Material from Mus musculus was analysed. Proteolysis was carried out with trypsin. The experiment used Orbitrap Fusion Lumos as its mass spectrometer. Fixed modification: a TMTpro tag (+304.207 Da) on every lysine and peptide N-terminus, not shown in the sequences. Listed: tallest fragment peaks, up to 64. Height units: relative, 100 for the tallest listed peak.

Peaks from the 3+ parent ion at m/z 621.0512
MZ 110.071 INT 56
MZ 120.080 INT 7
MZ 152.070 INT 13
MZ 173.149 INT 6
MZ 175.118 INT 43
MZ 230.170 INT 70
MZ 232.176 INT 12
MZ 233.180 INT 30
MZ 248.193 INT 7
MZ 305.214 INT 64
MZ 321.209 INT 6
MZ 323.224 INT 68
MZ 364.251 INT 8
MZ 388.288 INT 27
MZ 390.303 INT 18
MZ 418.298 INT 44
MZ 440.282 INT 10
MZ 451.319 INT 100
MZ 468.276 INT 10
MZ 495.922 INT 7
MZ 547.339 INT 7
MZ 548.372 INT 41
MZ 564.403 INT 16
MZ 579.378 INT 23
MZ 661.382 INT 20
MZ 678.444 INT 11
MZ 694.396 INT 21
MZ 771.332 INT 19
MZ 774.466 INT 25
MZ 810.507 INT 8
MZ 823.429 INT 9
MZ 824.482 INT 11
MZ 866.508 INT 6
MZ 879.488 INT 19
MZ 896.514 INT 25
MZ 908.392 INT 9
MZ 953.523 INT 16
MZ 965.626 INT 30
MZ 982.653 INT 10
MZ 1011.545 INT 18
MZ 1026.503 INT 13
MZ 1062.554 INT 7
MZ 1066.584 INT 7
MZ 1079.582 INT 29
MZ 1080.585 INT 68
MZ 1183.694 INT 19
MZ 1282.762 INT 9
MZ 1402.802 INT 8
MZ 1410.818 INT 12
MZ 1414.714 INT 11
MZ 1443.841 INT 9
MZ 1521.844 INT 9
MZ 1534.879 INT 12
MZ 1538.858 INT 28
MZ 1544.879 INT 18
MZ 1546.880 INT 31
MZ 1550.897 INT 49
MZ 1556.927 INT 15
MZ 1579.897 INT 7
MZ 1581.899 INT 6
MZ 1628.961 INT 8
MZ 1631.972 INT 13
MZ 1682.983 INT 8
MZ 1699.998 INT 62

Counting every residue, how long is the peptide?
It contains 7 residues.

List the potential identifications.
LKDW(diox)VQK
How sure: high
Other candidates: none in contention

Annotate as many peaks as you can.
tag ion at 305.214 | a1 at 390.303 | b1 at 418.298 | y1 at 451.319 | y2 at 579.378 | y3 at 678.444 | y4-17 at 879.488 | y4 at 896.514 | b3 at 965.626 | y5 at 1011.545 | b4 at 1183.694 | b5 at 1282.762 | b6 at 1410.818 | y6 at 1443.841